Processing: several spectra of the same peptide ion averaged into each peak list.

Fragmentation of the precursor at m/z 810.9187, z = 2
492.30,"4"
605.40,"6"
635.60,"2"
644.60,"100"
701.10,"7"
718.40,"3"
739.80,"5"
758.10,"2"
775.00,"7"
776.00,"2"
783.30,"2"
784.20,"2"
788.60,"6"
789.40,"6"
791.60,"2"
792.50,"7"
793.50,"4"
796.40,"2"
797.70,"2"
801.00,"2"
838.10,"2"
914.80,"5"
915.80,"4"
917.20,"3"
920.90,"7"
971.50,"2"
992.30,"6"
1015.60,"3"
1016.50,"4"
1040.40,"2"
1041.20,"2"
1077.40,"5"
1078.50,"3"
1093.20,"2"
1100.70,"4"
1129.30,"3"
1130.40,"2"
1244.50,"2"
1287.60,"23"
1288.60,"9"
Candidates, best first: {"YGIPLC(cam)QAILDETK": 0.99}
PTMs: carbamidomethylation on C6; Bonds covered: 6 of 13; Taxon: Rattus norvegicus; Order not shown by the fragments: Y1-I3, P4-L5, C6-Q7, D11-K14
Ions assigned: y4 = 492.30; y5 = 605.40; y11^2 = 644.60; y6 = 718.40; y7 = 789.40; b9 = 1016.50; y9 = 1077.40; y9 isotope = 1078.50; y11 = 1287.60; y11 isotope = 1288.60

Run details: Species: Rattus norvegicus. Ion dissociation was performed by CID. Fragment m/z values are accurate only to about 0.5.